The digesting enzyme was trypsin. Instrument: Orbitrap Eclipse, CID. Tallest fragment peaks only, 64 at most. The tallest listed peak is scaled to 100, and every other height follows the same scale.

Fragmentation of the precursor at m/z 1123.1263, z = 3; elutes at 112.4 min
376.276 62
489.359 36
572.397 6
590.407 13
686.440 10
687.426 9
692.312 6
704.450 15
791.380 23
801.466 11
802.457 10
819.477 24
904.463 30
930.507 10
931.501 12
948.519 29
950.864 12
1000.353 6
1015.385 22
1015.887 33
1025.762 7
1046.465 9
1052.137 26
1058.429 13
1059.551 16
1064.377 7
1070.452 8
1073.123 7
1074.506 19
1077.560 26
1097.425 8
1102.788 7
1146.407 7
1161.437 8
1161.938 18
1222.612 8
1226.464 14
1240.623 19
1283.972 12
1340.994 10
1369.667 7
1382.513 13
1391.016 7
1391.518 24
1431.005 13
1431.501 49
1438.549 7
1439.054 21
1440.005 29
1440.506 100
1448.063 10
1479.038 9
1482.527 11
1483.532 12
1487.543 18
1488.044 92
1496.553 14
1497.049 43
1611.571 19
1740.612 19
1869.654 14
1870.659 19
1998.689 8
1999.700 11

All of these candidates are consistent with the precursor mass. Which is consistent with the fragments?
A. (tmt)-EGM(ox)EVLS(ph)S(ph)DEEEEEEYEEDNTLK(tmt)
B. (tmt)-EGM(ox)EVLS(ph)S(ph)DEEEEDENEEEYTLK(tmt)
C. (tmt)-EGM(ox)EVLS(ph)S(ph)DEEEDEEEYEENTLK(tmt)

(tmt)-EGM(ox)EVLS(ph)S(ph)DEEEEEEYEEDNTLK(tmt) (A). A count of matched b and y ions gives 17 for A, 10 for B and 10 for C.

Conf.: almost certain
Marked peaks: 376.276 [y(1)]; 489.359 [y(2)]; 904.463 [b(6)]; 948.519 [y(6)]; 1077.560 [y(7)]; 819.477 [y(5)]; 791.380 [b(5)]; 1240.623 [y(8)]; 1740.612 [b(12)]; 1870.659 [b(13) isotope]; 1611.571 [b(11)]; 1059.551 [y(7)-H2O]; 704.450 [y(4)]; 1869.654 [b(13)]; 590.407 [y(3)]; 931.501 [y(6)-NH3]; 1483.532 [b(10) isotope]; 801.466 [y(5)-H2O]; 1482.527 [b(10)]; 1999.700 [b(14) isotope]; 802.457 [y(5)-NH3]; 686.440 [y(4)-H2O]; 930.507 [y(6)-H2O]; 687.426 [y(4)-NH3]; 1222.612 [y(8)-H2O]; 1998.689 [b(14)]; 1369.667 [y(9)]; 692.312 [b(4)]; 572.397 [y(3)-H2O]